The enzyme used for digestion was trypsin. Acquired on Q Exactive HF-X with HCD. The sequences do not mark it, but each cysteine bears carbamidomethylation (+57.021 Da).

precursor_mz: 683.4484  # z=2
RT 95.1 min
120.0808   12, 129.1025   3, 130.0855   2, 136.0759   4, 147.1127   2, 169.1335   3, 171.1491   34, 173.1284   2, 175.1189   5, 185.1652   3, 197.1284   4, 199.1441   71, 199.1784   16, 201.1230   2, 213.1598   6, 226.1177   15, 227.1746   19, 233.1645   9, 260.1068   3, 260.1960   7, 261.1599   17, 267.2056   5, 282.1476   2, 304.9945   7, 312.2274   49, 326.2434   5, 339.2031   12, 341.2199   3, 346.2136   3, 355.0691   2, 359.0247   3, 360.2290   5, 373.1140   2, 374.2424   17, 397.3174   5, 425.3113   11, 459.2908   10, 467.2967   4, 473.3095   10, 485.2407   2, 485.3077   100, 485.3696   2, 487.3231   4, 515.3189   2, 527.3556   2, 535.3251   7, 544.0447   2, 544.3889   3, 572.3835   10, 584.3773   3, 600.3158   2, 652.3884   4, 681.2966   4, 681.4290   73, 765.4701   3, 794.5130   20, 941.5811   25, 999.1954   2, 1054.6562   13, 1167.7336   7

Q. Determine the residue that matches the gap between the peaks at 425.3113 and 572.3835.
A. The residue mass of phenylalanine (F) is 147.0684, which matches the gap of 147.0722.

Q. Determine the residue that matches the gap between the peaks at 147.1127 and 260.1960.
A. The spacing of 113.0833 matches leucine or isoleucine (L/I), whose residue mass is 113.0841.

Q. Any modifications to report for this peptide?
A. Modifications to report: none.

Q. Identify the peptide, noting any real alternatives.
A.
  VVIIFIPVPQLK | confident, 99%

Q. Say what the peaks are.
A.
m/z 147.1127: y1
m/z 260.1960: y2
m/z 485.3077: y4
m/z 584.3773: y5
m/z 681.4290: y6
m/z 341.2199: y6++
m/z 794.5130: y7
m/z 941.5811: y8
m/z 1054.6562: y9
m/z 199.1441: b2
m/z 312.2274: b3
m/z 425.3113: b4
m/z 572.3835: b5
m/z 129.1025: y1-H2O
m/z 130.0855: y1-NH3
m/z 467.2967: y4-H2O
m/z 171.1491: a2
m/z 397.3174: a4
m/z 544.3889: a5
m/z 169.1335: int(PV-CO)
m/z 185.1652: int(VI-CO)
m/z 197.1284: int(PV)
m/z 199.1784: int(II-CO)
m/z 213.1598: int(VI)
m/z 226.1177: int(PQ)
m/z 227.1746: int(II)
m/z 233.1645: int(IF-CO)
m/z 261.1599: int(IF)
m/z 326.2434: int(VII)
m/z 339.2031: int(PQL)
m/z 374.2424: int(IIF)
m/z 473.3095: int(VIIF)
m/z 535.3251: int(PVPQL)
m/z 120.0808: immonium F

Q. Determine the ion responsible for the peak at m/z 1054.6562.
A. It is y9 at m/z 1054.6562: the last 9 residues (IFIPVPQLK), charge 1+.

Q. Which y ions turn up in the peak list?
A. y1, y2, y4, y5, y6, y7, y8 and y9.

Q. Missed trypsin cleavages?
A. Count: 0.

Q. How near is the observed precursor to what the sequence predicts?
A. The calculated value is m/z 683.4470, and the resulting error is +2.0 ppm.